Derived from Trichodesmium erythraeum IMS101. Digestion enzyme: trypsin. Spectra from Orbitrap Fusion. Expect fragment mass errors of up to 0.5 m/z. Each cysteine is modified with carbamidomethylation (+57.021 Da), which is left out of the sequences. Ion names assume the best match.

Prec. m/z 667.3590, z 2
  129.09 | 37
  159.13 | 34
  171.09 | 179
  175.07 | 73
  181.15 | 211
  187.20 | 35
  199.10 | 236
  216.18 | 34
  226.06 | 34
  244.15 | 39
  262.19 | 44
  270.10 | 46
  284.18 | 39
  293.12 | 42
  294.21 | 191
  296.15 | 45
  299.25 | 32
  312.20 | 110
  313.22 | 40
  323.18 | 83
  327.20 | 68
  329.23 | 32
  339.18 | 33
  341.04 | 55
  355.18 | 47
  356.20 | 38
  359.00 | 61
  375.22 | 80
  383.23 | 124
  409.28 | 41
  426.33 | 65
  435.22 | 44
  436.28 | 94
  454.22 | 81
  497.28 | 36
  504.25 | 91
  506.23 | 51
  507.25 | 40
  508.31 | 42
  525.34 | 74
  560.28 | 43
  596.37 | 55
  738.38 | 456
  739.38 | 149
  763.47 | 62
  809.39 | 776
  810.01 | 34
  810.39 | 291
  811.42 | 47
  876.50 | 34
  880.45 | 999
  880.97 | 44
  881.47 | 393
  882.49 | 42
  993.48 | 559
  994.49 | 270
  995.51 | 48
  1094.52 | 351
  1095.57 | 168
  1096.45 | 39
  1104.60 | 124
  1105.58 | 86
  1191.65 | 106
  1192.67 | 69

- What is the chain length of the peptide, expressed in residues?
  13 residues long.

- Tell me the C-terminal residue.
  Arginine, R.

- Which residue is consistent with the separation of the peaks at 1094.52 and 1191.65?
  Spacing 97.13 -> proline (P), residue mass 97.05.

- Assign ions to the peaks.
  y1 +R at 175.07 | y2 +S at 262.19 | y3 +I at 375.22 | y4 +E at 504.25 | y6 +AY at 738.38 | y7 +A at 809.39 | y8 +A at 880.45 | y9 +L at 993.48 | y10 +T at 1094.52 | y11 +P at 1191.65 | b4 at 341.04 | b5 +L at 454.22 | b6 +A at 525.34 | y2-H2O at 244.15 | b4-H2O at 323.18 | b5-H2O at 436.28 | a5 at 426.33 | y6 13C at 739.38 | y9 13C at 994.49 | y10 13C at 1095.57 | y11 13C at 1192.67

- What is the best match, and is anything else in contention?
    AAPTLAAAYEISR 99%

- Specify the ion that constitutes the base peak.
  What appears at m/z 880.45 is y8, namely the last 8 residues (AAAYEISR), charge 1+.

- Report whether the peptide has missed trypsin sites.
  Count: 0.